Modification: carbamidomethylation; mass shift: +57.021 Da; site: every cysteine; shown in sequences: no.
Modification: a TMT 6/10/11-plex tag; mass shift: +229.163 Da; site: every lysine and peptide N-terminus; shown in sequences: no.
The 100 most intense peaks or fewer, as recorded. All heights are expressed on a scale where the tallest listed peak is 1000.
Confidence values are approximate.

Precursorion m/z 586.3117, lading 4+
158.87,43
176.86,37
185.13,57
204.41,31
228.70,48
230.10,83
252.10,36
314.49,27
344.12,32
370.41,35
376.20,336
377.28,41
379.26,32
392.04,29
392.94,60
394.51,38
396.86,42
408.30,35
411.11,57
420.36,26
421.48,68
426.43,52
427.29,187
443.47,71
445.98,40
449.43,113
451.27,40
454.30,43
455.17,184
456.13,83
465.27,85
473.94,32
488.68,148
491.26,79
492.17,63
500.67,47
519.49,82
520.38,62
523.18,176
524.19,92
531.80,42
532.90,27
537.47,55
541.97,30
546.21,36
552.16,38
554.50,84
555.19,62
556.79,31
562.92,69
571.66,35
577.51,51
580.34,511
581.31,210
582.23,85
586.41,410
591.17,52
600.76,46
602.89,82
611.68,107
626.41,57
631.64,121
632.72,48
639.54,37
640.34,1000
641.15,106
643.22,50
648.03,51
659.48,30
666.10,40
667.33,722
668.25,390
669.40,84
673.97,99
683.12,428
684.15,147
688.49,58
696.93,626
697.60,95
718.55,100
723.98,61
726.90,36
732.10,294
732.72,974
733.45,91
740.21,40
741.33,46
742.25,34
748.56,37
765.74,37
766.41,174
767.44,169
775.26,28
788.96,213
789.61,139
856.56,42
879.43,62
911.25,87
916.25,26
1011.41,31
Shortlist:
#1 RSPGGGS(ph)EANGLALVSGFK (prob. 0.90)
#2 RS(ph)PGGGSEANGLALVSGFK (prob. 0.05)
Modifications: phosphorylation on S7 | Precursor error: -0.9 ppm | Intensity explained: 57% | Backbone bonds with an ion: 12 of 18 | From protein: Tight junction protein ZO-3 (TJP3, O95049) | Position in protein: 163-181 | Protein's organism: Homo sapiens | Observed mass: 2341.218 Da | Residues whose order the peaks leave open: R1-G6, S7-E8
Assigned peaks under the best match: 376.20 y1, 523.18 y2, 580.34 y3, 667.33 y4, 766.41 y5, 879.43 y6, 741.33 b6, 519.49 b8(2+), 554.50 b9(2+), 611.68 b10(2+), 640.34 b11(2+), 696.93 b12(2+), 732.72 b13(2+), 788.96 b14(2+), 562.92 b10-H3PO4(2+), 602.89 b10-H2O(2+), 591.17 b11-H3PO4(2+), 648.03 b12-H3PO4(2+), 683.12 b13-H3PO4(2+), 789.61 b15-H3PO4(2+), 455.17 b2-H2O or b7(2+), 377.28 y1 isotope, 581.31 y3 isotope, 668.25 y4 isotope

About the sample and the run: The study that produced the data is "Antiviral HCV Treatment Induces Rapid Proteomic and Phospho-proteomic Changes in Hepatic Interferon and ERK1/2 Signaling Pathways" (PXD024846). Taxonomy: Homo sapiens. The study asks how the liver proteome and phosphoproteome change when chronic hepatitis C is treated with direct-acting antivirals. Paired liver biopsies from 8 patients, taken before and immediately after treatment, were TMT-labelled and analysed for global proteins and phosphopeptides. Recorded for this sample: material: liver biopsy; clinical group: chronic hepatitis C virus infection; treatment: before and after direct-acting antiviral therapy mixed in TMT plex. Instrument of acquisition: Orbitrap Fusion. Expect fragment mass errors of up to 0.5 m/z.